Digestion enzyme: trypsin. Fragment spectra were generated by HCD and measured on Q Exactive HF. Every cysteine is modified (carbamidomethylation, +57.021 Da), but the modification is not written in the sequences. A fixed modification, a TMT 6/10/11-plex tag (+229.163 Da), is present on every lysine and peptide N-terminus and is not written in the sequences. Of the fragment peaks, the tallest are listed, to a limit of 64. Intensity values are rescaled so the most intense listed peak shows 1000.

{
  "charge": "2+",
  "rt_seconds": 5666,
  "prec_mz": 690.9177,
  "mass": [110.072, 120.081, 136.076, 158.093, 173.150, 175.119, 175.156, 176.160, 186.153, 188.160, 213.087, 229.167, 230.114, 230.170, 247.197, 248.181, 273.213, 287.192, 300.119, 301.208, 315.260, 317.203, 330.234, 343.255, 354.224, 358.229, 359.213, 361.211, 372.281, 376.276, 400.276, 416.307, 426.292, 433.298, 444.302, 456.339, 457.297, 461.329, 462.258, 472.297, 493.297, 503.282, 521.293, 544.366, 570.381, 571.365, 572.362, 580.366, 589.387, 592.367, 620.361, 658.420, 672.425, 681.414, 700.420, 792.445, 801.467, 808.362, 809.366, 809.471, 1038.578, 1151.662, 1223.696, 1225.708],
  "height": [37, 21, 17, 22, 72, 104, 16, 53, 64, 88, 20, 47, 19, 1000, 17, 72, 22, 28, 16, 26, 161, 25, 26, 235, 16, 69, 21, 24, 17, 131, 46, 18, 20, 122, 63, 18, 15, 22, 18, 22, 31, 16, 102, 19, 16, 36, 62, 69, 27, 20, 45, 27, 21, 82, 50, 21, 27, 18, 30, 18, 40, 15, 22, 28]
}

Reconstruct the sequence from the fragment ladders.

A neutral mass of 1379.821 Da follows from the precursor at m/z 690.9177 with charge 2+.

Start at 19.018 (water plus a proton) and follow the y series from the C-terminus:
y1 376.276: +357.258 = K(+229.16)
y2 433.298: +57.022 = G
y3 580.366: +147.068 = F
y4 681.414: +101.048 = T
y5 809.471: +128.057 = Q
y7 1038.578: +229.107 = a gap consistent with Q + T
The gap from the last y ion to the whole peptide (MH+) is 342.25, which corresponds to L/I with the terminal +229.16

Take a proton (1.007) as the start and read the b series from the N-terminus:
b1 343.255: +342.248 = L/I with the terminal +229.16
b2 444.302: +101.047 = T
b3 572.362: +128.060 = Q
b4 700.420: +128.058 = Q
b5 801.467: +101.047 = T
From the final b ion to the full peptide (MH+, water subtracted): 561.35 = a gap of unknown composition

Result: LTQQTFGK, 1379.818 Da (calculated). These steps cannot tell L from I.

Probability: 99%
Ions assigned: 120.081 Imm-F; 230.170 whole tag; 315.260 a1; 343.255 b1; 376.276 y1; 416.307 a2; 426.292 b2-18; 433.298 y2; 444.302 b2; 544.366 a3; 572.362 b3; 580.366 y3; 672.425 a4; 681.414 y4; 700.420 b4; 792.445 y5-17; 801.467 b5; 809.471 y5; 1038.578 y7